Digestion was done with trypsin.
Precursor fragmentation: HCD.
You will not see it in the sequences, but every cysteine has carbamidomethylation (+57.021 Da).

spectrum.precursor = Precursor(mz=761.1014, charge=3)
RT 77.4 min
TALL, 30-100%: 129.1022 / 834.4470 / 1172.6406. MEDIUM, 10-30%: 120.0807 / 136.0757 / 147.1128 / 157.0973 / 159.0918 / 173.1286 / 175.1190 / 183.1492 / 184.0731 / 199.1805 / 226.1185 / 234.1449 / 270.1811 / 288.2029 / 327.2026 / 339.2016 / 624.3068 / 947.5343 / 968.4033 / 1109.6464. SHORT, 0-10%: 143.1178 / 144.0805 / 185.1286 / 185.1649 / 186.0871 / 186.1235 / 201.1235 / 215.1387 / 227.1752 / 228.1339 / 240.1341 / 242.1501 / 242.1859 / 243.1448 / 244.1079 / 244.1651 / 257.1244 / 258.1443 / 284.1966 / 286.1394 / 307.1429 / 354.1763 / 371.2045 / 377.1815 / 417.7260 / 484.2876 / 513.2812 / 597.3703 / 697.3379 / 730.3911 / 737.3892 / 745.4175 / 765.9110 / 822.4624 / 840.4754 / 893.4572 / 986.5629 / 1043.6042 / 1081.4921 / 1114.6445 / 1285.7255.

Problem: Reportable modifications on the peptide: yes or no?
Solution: Yes, specifically carbamylation on the N-terminus.

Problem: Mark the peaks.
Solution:
* 120.0807 = imm. F
* 129.1022 = a1
* 157.0973 = b1
* 159.0918 = imm. W
* 175.1190 = y1
* 215.1387 = int. IT
* 226.1185 = int. PQ
* 242.1501 = int. IQ
* 242.1859 = a2
* 243.1448 = int. NK
* 244.1079 = int. GW
* 270.1811 = b2
* 327.2026 = b3
* 339.2016 = int. LPQ
* 371.2045 = int. QNK
* 417.7260 = y7^2
* 484.2876 = int. IQNK
* 513.2812 = b4
* 624.3068 = y5
* 737.3892 = y6
* 834.4470 = y7
* 947.5343 = y8
* 1109.6464 = b9
* 1172.6406 = y10
* 1285.7255 = y11

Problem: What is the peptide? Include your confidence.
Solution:
1. [Carbamyl]-LLGWIQNKLPQLPITNFSR, 99%

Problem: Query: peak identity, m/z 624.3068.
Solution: The signal at m/z 624.3068 is annotated y5: the last 5 residues (TNFSR), charge 1+.